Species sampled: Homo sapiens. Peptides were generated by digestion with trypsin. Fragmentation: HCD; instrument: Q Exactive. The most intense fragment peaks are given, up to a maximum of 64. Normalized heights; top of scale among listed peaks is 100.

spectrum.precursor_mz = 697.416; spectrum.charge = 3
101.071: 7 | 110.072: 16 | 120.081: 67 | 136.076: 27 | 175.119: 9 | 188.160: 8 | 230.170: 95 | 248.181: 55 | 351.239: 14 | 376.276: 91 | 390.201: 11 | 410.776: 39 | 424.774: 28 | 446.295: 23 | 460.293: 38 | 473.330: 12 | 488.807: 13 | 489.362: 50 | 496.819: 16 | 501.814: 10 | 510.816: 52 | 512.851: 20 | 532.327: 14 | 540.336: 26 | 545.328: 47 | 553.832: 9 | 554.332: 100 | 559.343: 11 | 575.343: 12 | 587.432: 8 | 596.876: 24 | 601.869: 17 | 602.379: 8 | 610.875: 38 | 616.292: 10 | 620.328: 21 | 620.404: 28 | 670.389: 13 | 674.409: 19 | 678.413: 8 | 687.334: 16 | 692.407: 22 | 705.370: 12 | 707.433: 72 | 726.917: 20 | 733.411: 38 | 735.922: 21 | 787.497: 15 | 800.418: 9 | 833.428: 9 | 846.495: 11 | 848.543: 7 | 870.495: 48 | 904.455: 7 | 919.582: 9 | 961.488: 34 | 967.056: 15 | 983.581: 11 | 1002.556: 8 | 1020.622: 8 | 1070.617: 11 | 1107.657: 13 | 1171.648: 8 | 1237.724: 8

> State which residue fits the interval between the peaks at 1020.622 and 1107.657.
Delta = 87.035; match: serine (S) (residue mass 87.032).

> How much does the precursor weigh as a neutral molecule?
From (m/z − 1.00728) × 3 we get 2089.226 Da.

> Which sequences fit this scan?
* (+229.16)-K(+229.16)NFATSLYSMIK(+229.16) (confidence 0.99)

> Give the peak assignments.
554.332: b6++, 230.170: whole tag, 376.276: y1, 707.433: y4, 120.081: imm. F, 510.816: b5++, 489.362: y2, 870.495: y5, 545.328: b6-H2O++, 610.875: b7++, 460.293: b4++, 424.774: b3++, 620.404: y3, 136.076: imm. Y, 692.407: b8++, 735.922: b9++, 726.917: b9-H2O++, 601.869: b7-H2O++, 351.239: b2++, 1107.657: b6, 1070.617: y7, 983.581: y6, 501.814: b5-H2O++, 919.582: b4, 1020.622: b5, 587.432: b1, 848.543: b3

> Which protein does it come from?
Annexin A5 (ANXA5, P08758), residues 290 to 301.